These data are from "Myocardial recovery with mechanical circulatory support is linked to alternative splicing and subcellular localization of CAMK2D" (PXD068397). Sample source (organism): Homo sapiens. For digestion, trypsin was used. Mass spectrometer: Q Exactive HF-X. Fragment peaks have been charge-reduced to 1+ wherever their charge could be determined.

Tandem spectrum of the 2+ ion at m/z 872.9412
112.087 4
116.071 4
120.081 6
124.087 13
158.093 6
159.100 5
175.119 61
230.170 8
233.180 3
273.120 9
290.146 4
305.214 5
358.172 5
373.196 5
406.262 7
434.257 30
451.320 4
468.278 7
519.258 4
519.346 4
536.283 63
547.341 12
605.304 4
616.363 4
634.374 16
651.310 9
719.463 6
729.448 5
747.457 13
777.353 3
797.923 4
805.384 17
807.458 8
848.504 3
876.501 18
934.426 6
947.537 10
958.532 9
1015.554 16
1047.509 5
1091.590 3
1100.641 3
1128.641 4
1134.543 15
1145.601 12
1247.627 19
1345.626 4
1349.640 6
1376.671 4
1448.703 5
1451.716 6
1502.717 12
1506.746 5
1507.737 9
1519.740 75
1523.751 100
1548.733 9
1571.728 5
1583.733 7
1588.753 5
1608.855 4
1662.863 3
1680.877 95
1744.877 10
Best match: [TMTpro]-EISIEAM[Oxidation]DFVDR
Estimated confidence: 0.99
Modified residues: a TMTpro tag on the N-terminus and oxidation on M7; Monoisotopic mass: 1743.8674 Da; Error: +0.3 ppm; Share of listed intensity explained: 45%; Bond coverage: 10 of 11; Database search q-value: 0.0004; From protein: Titin (TTN, Q8WZ42); Position in protein: 32400-32411; Stretches of unproven order: F9-V10
Assignments:
112.087 immonium R-NH3
120.081 immonium F
158.093 y1-NH3
175.119 y1
273.120 y2-NH3
290.146 y2
305.214 tag ion
406.262 a1
434.257 b1
519.258 y4-NH3
519.346 a2
536.283 y4
547.341 b2
616.363 b3-H2O
634.374 b3
651.310 y5
719.463 a4
729.448 b4-H2O
747.457 b4
805.384 y7-CH4SO
848.504 a5
876.501 b5
934.426 y8-CH4SO
947.537 b6
1047.509 y9-CH4SO
1134.543 y10-CH4SO
1145.601 b8-CH4SO
1247.627 y11-CH4SO
1744.877 precursor